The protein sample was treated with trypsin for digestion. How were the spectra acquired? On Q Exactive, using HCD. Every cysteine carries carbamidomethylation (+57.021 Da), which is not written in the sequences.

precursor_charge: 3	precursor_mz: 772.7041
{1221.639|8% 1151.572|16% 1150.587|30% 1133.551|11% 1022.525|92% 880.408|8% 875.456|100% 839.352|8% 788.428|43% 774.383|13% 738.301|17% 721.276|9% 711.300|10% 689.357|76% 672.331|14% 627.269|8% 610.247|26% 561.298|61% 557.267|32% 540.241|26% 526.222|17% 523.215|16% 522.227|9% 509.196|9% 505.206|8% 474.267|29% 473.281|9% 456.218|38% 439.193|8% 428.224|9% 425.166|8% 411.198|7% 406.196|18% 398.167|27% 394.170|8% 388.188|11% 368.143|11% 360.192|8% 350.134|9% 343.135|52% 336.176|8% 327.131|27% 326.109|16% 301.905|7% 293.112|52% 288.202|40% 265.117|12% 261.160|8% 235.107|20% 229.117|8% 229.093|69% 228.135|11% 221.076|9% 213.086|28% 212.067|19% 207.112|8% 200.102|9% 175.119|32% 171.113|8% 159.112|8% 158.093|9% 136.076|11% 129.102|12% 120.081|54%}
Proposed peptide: NNNLTPDPDNAQFSVQSGEIR
ID confidence: 0.99
Mods: none
Elemental formula: C96H150N30O37
Theoretical neutral mass: 2315.0778 Da
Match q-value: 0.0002
Ions assigned: 875.456 y8 | 1022.525 y9 | 689.357 y6 | 229.093 b2 | 561.298 y5 | 120.081 imm F | 343.135 b3 | 788.428 y7 | 288.202 y2 | 456.218 b4 | 557.267 b5 | 175.119 y1 | 1150.587 y10 | 474.267 y4 | 213.086 PD internal | 398.167 PDNA internal | 327.131 PDN internal | 540.241 b5-17 | 610.247 PDPDNA internal | 235.107 FS internal | 212.067 b2-17 | 526.222 PDNAQ internal | 326.109 b3-17 | 672.331 y6-17 | 774.383 y14^2+ | 1133.551 y10-17 | 228.135 NL internal | 428.224 a4 | 158.093 y1-17 | 200.102 AQ internal | 207.112 FS-28 internal | 880.408 y16^2+ | 425.166 PDPD internal | 336.176 y6-18^2+ | 439.193 b4-17